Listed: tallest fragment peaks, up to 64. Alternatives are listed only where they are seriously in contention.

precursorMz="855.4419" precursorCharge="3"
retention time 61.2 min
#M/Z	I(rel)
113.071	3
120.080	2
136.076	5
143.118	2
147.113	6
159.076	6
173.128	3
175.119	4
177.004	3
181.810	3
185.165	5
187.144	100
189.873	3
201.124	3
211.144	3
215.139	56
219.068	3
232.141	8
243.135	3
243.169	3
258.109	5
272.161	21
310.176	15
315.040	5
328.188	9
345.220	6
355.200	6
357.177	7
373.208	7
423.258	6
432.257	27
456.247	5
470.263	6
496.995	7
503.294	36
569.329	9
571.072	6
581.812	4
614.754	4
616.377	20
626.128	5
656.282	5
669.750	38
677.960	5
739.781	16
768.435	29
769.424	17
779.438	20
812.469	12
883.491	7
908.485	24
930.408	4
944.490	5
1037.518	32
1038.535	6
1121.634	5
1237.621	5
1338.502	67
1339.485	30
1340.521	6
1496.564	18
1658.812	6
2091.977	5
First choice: VIDAAVTNVEDLSSLEEYLASLGR
Probability: 99%
Error: +0.8 ppm
Bond coverage: 13 of 23
From protein: Neuroglobin (NGB, Q9NPG2)
Location: 71-94
Species: Homo sapiens
Stretches of unproven order: V1-D3, T7-V9, E10-L15
Matched peaks:
y5 503.294
y9 1037.518
y4 432.257
y8 908.485
AVT internal 272.161
y6 616.377
y7 779.438
b3-H2O 310.176
b6 569.329
b3 328.188
y2 232.141
DAAV internal 357.177
b9 883.491
y3 345.220
b5 470.263
immonium Y 136.076
a2 185.165
DAA internal 258.109
y1 175.119

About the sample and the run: Species sampled: Homo sapiens. Fragment ions were generated by HCD.